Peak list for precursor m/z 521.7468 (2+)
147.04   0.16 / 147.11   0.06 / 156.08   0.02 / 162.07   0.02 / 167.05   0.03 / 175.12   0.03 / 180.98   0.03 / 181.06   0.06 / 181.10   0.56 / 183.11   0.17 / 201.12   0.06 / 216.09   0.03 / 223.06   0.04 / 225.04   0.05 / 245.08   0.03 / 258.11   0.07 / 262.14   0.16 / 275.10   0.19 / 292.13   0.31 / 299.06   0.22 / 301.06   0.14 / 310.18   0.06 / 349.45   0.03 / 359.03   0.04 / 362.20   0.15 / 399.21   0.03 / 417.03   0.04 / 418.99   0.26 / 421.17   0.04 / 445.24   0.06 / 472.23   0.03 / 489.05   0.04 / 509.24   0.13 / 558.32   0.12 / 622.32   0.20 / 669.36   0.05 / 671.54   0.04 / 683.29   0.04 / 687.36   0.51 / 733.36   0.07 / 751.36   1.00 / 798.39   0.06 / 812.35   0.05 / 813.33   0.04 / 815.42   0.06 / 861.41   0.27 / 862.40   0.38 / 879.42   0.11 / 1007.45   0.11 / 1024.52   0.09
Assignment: YQELM[Oxidation]NTK
Probability: 0.99
Theoretical neutral mass: 1041.4801 Da
Share of listed intensity explained: 56%
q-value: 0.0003
Observed mass: 1041.479 Da
Peak identities:
- y6, 751.36
- y6-CH4SO, 687.36
- y7-NH3, 862.40
- b2, 292.13
- y7-H2O, 861.41
- y5, 622.32
- b2-NH3, 275.10
- y3, 362.20
- y4, 509.24
- y5-CH4SO, 558.32
- y7, 879.42
- int(QE), 258.11
- y6-H2O, 733.36
- y1, 147.11
- y4-CH4SO, 445.24
- b3, 421.17

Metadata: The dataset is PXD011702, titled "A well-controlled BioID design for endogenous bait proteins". Sample origin: Homo sapiens. Sample conditions: strain: HCT116; material: cells; treatment: doxorubicin and biotin; dose: doxorubicin 1 µM; biotin 50 µM; time: 24 h; medium: McCoy's 5A with dialyzed FBS; extract: streptavidin enrichment of biotinylated proteins. Peptides were produced with trypsin as the protease. The mass spectrometer used for acquisition was Q Exactive. Note that fragments of known charge are reported as if singly charged.